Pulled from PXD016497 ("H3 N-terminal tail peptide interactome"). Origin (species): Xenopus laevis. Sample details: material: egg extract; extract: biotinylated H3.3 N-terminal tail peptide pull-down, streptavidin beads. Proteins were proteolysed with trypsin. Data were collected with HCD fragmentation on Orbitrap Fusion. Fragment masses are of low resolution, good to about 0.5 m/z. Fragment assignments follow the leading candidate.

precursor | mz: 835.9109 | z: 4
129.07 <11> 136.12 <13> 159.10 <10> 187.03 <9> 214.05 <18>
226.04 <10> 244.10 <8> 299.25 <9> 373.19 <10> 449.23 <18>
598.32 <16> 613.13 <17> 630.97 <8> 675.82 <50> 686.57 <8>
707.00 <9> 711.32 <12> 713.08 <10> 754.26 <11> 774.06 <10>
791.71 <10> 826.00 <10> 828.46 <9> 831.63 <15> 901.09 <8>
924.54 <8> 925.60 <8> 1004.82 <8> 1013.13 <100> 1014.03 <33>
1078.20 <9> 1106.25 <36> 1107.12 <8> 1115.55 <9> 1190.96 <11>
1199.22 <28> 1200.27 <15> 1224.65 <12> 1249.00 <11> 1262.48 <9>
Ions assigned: y5 598.32 | y6 711.32 | y9 1115.55 | y10 1262.48 | y18^2+ 1013.13 | y18^3+ 675.82 | y20^2+ 1106.25 | y21^2+ 1199.22 | y22^2+ 1249.00 | b2 214.05 | y14^2+ or b8-NH3 828.46 | precursor-H2O^4+ 831.63 | immonium Y 136.12 | immonium W 159.10
Best match: VNYNTGPVVWGEPGTNGQHAFYQLIHQGTR
Estimated confidence: probable
Matched intensity: 54%
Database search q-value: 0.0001
Protein: Glucose-6-phosphate isomerase (gpi.S, Q6GP33)
Position in protein: 370-399